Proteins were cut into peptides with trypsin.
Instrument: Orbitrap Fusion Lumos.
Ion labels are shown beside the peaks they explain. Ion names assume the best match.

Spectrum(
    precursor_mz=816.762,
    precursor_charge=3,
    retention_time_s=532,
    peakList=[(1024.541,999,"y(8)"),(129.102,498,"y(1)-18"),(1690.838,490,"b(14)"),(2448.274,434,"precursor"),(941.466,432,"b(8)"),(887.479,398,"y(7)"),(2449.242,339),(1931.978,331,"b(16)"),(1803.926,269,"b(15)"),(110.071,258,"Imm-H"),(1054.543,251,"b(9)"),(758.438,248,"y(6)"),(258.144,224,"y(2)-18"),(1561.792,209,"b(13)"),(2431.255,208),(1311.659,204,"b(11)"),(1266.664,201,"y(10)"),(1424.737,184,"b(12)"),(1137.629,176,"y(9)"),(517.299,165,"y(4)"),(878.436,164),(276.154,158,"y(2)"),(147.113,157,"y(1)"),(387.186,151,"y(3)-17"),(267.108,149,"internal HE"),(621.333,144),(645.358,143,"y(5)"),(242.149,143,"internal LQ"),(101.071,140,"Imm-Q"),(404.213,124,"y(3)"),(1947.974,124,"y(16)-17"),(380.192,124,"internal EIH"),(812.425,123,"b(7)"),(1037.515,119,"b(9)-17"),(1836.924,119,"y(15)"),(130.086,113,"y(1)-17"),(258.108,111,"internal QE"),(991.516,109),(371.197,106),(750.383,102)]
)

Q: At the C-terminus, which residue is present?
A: K, that is, lysine.

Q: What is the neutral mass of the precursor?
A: M = (m/z − 1.00728) × 3 = 2447.264 Da.

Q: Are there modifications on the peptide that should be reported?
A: The answer is no.

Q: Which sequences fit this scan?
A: KLNQQAEELQEIHEIQLQEK [0.99]

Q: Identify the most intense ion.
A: It is y(8) at m/z 1024.541: the last 8 residues (HEIQLQEK), charge 1+.

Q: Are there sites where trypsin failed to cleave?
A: The sequence shows 1: after K1.